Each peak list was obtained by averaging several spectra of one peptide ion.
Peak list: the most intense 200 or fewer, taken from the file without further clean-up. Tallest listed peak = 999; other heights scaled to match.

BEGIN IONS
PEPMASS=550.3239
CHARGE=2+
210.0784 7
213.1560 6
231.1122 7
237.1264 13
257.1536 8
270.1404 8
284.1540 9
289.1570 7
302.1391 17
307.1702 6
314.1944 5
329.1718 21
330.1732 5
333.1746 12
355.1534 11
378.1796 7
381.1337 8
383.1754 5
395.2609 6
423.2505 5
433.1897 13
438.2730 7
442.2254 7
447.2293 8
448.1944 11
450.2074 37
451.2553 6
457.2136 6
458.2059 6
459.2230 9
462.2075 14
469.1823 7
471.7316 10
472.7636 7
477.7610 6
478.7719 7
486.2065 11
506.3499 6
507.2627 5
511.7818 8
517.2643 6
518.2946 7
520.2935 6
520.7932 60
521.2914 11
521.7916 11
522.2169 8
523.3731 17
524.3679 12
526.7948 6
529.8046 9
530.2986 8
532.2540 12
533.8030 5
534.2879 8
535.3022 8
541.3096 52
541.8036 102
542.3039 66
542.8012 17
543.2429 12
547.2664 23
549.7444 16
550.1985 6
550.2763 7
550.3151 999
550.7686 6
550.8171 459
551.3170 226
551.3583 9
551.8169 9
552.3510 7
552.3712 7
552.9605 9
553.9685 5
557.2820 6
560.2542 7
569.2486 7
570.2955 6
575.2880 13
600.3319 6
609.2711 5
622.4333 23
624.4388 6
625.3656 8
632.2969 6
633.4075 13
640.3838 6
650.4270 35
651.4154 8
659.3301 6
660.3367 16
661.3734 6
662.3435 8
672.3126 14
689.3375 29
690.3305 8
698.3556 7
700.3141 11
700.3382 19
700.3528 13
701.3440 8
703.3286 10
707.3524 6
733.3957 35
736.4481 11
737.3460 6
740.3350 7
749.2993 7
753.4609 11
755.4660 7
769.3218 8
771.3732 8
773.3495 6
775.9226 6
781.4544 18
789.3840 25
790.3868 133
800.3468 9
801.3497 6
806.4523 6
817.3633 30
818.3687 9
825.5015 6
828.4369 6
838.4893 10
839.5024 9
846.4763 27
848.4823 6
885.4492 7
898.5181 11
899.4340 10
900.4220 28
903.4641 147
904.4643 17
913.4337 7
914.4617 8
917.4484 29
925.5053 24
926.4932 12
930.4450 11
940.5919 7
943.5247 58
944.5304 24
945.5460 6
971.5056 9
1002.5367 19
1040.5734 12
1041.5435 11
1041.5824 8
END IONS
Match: RPLALVMGSR
Posterior probability: 99%
Next best: none
Theoretical neutral mass: 1098.6332 Da
Peaks accounted for:
450.2074: y4+
662.3435: y6+ +LV
733.3957: y7+ +A
846.4763: y8+ +L
943.5247: y9+ +P
438.2730: b4+
650.4270: b6+ +LV
781.4544: b7+ +M
838.4893: b8+ +G
925.5053: b9+ +S
302.1391: y3-NH3+
433.1897: y4-NH3+
532.2540: y5-NH3+
926.4932: y9-NH3+
237.1264: b2-NH3+
633.4075: b6-NH3+
622.4333: a6+
753.4609: a7+
541.3096: prec-H2O++
541.8036: prec-NH3++
550.3151: prec++
395.2609: PLAL internal
625.3656: PLALVM internal
542.3039: prec-NH3++ isotope
542.8012: prec-NH3++ 2nd isotope
550.8171: prec++ isotope
551.3170: prec++ 2nd isotope
551.8169: prec++ 3rd isotope
839.5024: b8+ isotope
944.5304: y9+ isotope
945.5460: y9+ 2nd isotope

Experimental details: Source species: Zea mays. Dissociation method: CID.